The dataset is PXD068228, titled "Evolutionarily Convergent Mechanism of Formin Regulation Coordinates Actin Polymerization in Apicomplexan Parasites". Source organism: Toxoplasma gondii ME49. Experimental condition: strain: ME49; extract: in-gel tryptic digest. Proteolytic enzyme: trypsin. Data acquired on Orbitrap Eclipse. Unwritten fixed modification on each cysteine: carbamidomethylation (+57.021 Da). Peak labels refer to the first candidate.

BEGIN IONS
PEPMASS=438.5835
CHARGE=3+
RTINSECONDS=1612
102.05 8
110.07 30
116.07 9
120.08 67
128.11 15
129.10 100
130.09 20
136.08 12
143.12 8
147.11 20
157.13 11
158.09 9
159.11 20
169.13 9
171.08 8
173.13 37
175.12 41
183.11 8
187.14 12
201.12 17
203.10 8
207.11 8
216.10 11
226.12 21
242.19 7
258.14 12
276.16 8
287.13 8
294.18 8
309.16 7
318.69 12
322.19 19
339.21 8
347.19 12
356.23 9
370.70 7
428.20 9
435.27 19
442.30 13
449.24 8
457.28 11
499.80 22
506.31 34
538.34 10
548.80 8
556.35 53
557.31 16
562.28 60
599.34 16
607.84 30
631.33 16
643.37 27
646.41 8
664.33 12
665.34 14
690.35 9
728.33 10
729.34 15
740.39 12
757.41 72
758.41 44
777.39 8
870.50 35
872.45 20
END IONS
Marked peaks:
| m/z | ion |
|---|---|
| 175.12 | y1 |
| 322.19 | y2 |
| 435.27 | y3 |
| 506.31 | y4 |
| 643.37 | y5 |
| 757.41 | y6 |
| 870.50 | y7 |
| 499.80 | y8++ |
| 557.31 | y9++ |
| 607.84 | y10++ |
| 201.12 | b2 |
| 158.09 | y1-NH3 |
| 740.39 | y6-NH3 |
| 370.70 | y6-NH3++ |
| 548.80 | y9-NH3++ |
| 183.11 | b2-H2O |
| 173.13 | a2 |
| 242.19 | internal KI |
| 356.23 | internal KIN |
| 110.07 | immonium H |
| 120.08 | immonium F |
Match: VTDKINHALFR
Estimated probability: 99%
Calculated monoisotopic mass: 1312.7252 Da
Precursor error: +2.7 ppm
Matched intensity: 43%
Cleavages seen: 10 of 10
Protein: Succinate dehydrogenase [ubiquinone] iron-sulfur subunit, mitochondrial (TGME49_215280, A0A125YH79)
Residues: 150-160
Taxon: Toxoplasma gondii
Observed mass: 1312.729 Da
Looks chimeric with: VTLKNPVTNAEK, 3+, precursor 438.59. Ions: y1 147.11, y2 276.16, y3 347.19, b5 556.35, y5 562.28, y7 758.41, y8 872.45